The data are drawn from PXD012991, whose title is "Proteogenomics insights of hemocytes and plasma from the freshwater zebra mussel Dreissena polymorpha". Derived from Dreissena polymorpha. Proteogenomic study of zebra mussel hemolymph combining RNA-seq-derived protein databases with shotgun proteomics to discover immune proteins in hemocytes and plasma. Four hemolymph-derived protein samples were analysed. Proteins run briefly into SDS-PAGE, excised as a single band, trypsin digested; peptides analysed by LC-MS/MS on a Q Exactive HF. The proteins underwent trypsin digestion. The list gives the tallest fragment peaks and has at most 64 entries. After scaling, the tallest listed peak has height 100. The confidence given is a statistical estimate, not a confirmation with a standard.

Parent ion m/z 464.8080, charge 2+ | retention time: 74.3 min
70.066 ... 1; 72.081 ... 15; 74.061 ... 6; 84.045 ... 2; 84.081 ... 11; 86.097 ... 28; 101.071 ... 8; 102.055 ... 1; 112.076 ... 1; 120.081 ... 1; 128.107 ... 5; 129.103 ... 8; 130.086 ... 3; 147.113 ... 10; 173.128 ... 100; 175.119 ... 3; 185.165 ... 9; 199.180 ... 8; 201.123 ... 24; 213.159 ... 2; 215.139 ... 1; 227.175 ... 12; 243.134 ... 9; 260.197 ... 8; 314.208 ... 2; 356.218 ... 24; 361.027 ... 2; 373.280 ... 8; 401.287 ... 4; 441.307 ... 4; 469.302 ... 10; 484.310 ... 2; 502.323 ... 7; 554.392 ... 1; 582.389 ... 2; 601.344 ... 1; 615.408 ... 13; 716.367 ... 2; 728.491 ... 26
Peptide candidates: {"TVILELLK": "almost certain"}
Modifications: none
Chemical formula: C44H81N9O12
Calculated monoisotopic mass: 927.6005 Da
Share of listed intensity explained: 91%
From protein: Importin N-terminal domain-containing protein (DPMN_100118, A0A9D4LGQ8)
Location: 542-549
Organism: Dreissena polymorpha
Fragment matches: a2 = 173.128; Imm-L/I = 86.097; y6 = 728.491; b2 = 201.123; int. ILE = 356.218; Imm-V = 72.081; y5 = 615.408; int. IL = 227.175; Imm-K-NH3 = 84.081; int. ILEL = 469.302; y1 = 147.113; int. VI-CO = 185.165; int. LE = 243.134; y3 = 373.280; int. IL-CO = 199.180; y1-H2O = 129.103; y2 = 260.197; y4 = 502.323; a1 = 74.061; y1-NH3 = 130.086; Imm-E-H2O = 84.045; b3 = 314.208; int. VI = 213.159; y4-H2O = 484.310; int. LE-CO = 215.139; Imm-E = 102.055